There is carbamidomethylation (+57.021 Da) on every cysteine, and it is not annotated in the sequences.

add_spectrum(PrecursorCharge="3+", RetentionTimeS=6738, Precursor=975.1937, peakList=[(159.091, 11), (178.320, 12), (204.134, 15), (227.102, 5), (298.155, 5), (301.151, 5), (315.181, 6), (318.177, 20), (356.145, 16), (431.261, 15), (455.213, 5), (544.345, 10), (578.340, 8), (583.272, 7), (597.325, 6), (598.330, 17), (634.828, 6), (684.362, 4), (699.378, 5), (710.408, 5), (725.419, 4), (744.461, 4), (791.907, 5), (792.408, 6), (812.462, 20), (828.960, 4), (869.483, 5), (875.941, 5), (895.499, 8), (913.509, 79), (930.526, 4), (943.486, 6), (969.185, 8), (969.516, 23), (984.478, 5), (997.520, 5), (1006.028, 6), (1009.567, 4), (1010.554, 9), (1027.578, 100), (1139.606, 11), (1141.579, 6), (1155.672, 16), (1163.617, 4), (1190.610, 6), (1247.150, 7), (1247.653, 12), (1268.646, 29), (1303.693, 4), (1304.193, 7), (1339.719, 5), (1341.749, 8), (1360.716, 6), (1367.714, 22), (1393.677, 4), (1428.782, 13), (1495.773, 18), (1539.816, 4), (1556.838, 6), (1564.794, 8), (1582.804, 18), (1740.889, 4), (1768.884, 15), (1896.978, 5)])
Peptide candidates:
1. RVNLDTLTPEEVQSWKPGETVLLNGK | 0.99
Mods: none
Elemental formula: C129H211N35O42
Theoretical neutral mass: 2922.5451 Da
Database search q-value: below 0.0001
Marked peaks: imm(W) at 159.09, y2+ at 204.13, internal PE at 227.10, y3-NH3+ at 301.15, internal WK at 315.18, y3+ at 318.18, internal PEE at 356.15, y4+ at 431.26, internal PEEV at 455.21, y5+ at 544.35, y11++ at 578.34, internal PEEVQ at 583.27, internal PGETVL at 597.33, b5+ at 598.33, b11++ at 634.83, b12++ at 684.36, b6+ at 699.38, y7+ at 744.46, b14++ at 791.91, b14++ isotope at 792.41, b7+ at 812.46, b15-H2O++ at 875.94, b8-H2O+ at 895.50, b8+ at 913.51, y9+ at 930.53, parent-H2O+++ at 969.19, parent-NH3+++ at 969.52, b17++ at 997.52, y18++ at 1006.03, y10-H2O+ at 1009.57, b9+ at 1010.55, y10+ at 1027.58, b10+ at 1139.61, y11+ at 1155.67, y21++ at 1163.62, b21++ at 1190.61, b22++ at 1247.15, b22++ isotope at 1247.65, b11+ at 1268.65, b23++ at 1303.69, b23++ isotope at 1304.19, a12+ at 1339.72, y12+ at 1341.75, b24++ at 1360.72, b12+ at 1367.71, y13+ at 1428.78, b13+ at 1495.77, y14-NH3+ at 1539.82, y14+ at 1556.84, b14-H2O+ at 1564.79, b14+ at 1582.80, a15+ at 1740.89, b15+ at 1768.88, b16+ at 1896.98

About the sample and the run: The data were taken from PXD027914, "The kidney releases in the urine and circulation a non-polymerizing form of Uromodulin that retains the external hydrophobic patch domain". Protease used: trypsin. Fragmentation type: HCD.